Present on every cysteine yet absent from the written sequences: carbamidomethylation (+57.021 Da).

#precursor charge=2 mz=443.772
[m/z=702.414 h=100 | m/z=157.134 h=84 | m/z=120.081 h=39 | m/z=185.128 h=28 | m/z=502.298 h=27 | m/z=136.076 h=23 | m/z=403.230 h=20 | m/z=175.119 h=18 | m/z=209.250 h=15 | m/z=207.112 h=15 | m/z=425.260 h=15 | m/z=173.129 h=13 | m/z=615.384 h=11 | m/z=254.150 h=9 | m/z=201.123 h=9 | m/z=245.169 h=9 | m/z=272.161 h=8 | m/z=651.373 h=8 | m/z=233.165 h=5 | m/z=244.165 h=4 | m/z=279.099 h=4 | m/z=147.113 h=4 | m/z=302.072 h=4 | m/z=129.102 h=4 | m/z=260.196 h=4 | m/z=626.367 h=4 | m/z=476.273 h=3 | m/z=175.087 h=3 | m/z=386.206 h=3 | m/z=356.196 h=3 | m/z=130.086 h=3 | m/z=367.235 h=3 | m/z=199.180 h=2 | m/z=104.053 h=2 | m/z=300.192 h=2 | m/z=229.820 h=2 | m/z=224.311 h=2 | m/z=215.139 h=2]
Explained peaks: 702.414 (y6); 157.134 (a2); 185.128 (b2); 502.298 (y4); 403.230 (y3); 175.119 (y1); 173.129 (int. IS-CO); 615.384 (y5); 254.150 (b3-H2O); 201.123 (int. IS); 272.161 (b3); 244.165 (a3); 386.206 (y3-NH3); 367.235 (b4-H2O); 300.192 (int. SLV)
Best match: AISLVIDR
Assignment confidence: confident, 99%
Explained intensity: 66%; Bond coverage: 5 of 7; Observed mass: 885.529 Da; Order not fixed by the main ion series: A1-I2, I6-D7

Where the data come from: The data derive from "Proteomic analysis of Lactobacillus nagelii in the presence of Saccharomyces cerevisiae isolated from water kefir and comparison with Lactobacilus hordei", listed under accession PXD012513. Conditions of this sample: organism: Liquorilactobacillus hordei; strain: TMW 1.1822; material: whole culture cells; treatment: none (single culture); time: 10 hour; medium: water kefir medium. The proteins had been digested by trypsin. Data were collected with HCD fragmentation on Q Exactive HF.